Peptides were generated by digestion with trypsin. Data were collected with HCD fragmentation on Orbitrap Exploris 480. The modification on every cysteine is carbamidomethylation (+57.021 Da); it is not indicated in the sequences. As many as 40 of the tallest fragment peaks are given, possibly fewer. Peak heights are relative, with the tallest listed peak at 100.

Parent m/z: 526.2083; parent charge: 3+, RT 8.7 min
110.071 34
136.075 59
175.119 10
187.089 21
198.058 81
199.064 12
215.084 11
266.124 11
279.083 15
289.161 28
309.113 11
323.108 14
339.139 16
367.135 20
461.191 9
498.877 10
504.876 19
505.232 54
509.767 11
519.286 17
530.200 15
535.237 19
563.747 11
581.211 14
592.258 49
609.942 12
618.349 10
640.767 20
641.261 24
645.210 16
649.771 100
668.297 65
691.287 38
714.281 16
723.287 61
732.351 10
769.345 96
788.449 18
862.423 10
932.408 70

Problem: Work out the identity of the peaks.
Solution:
| m/z | ion |
|---|---|
| 110.071 | immonium H |
| 136.075 | immonium Y |
| 175.119 | y1 |
| 215.084 | b2-CH4SO |
| 279.083 | b2 |
| 289.161 | y2 |
| 323.108 | b6^2+ |
| 367.135 | int. N[+0.9840]GGH |
| 504.876 | precursor-CH4SO^3+ |
| 505.232 | y4 |
| 535.237 | y8^2+ |
| 563.747 | y9^2+ |
| 581.211 | b6-CH4SO |
| 592.258 | y10^2+ |
| 640.767 | y11-H2O^2+ |
| 641.261 | y11-NH3^2+ |
| 645.210 | b6 |
| 649.771 | y11^2+ |
| 668.297 | y5 |
| 691.287 | y12-CH4SO^2+ |
| 714.281 | y12-H2O^2+ |
| 723.287 | y12^2+ |
| 769.345 | y6 |
| 932.408 | y7 |

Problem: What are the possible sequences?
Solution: MM[+15.9949]N[+0.9840]GGHYTYSENR, strong / M[+15.9949]MN[+0.9840]GGHYTYSENR, very weak